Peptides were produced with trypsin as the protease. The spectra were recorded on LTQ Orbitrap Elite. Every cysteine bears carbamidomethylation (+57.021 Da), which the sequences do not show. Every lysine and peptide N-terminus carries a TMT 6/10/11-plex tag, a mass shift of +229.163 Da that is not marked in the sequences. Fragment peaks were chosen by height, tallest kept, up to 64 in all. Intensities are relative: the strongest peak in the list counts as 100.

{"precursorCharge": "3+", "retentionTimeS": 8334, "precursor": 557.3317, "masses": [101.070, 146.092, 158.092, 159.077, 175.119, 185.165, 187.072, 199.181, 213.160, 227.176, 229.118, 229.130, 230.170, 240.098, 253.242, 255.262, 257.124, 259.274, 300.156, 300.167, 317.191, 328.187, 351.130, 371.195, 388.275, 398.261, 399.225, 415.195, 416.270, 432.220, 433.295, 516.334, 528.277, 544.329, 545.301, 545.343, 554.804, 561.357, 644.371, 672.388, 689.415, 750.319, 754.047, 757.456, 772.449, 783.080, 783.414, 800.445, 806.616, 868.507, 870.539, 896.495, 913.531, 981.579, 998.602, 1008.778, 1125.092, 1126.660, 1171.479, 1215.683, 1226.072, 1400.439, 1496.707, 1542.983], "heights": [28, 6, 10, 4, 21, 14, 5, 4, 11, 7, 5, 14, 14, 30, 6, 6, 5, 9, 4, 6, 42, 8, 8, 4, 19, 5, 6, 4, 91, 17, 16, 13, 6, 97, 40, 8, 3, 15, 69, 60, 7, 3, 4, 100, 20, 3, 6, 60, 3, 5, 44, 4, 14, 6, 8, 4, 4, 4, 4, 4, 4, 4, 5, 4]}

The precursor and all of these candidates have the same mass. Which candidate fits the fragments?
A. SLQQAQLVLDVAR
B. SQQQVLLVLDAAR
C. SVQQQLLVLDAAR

C; SVQQQLLVLDAAR. Matching the b and y ions to the spectrum gives 3 for A, 9 for B and 14 for C.

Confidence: 0.99
Ion assignments:
101.070,Imm-Q
158.092,y1-NH3
159.077,internal DA-CO
175.119,y1
185.165,internal LV-CO
187.072,internal DA
199.181,internal LL-CO
213.160,internal LV
227.176,internal LL
229.118,internal LD
229.130,y2-NH3
230.170,intact tag
257.124,internal QQ
300.156,internal LDA
300.167,y3-NH3
317.191,y3
328.187,internal VLD
371.195,internal LDAA
388.275,a2
398.261,b2-H2O
399.225,internal VLDA
415.195,y4-NH3
416.270,b2
432.220,y4
516.334,a3
528.277,y5-NH3
544.329,b3
545.301,y5
644.371,y6
672.388,b4
757.456,y7
772.449,a5
783.414,b5-NH3
800.445,b5
870.539,y8
913.531,b6
981.579,y9-NH3
998.602,y9
1126.660,y10